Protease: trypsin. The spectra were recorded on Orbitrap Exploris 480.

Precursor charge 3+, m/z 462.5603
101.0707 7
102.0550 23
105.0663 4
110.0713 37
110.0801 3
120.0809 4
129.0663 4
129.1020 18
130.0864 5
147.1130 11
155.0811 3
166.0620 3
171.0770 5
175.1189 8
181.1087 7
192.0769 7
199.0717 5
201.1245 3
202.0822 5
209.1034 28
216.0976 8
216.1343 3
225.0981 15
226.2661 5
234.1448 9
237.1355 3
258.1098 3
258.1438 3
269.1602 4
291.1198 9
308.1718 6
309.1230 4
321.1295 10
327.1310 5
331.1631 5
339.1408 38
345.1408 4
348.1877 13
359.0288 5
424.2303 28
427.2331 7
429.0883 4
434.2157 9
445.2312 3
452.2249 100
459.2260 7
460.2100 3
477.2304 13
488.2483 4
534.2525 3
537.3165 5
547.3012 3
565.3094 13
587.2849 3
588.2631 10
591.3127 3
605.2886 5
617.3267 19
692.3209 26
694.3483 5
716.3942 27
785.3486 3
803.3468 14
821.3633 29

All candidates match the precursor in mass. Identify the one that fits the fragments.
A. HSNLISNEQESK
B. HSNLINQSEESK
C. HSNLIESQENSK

Option C. Match counts for b and y ions: 7 for A, 7 for B and 12 for C.

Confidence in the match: 0.99
Labelled peaks: {"101.07": "imm Q", "102.06": "imm E", "110.07": "imm H", "129.10": "y1-18", "130.09": "y1-17", "147.11": "y1", "202.08": "int(SN)", "216.10": "int(SQ)", "216.13": "y2-18", "225.10": "b2", "234.14": "y2", "258.11": "int(QE)", "321.13": "b3-18", "327.13": "int(ESQ-18)", "331.16": "y3-17", "339.14": "b3", "345.14": "int(ESQ)", "348.19": "y3", "424.23": "a4", "434.22": "b4-18", "452.22": "b4", "477.23": "y4", "537.32": "a5", "547.30": "b5-18", "565.31": "b5", "588.26": "y5-17", "605.29": "y5", "692.32": "y6", "694.35": "b6", "803.35": "y7-18", "821.36": "y7"}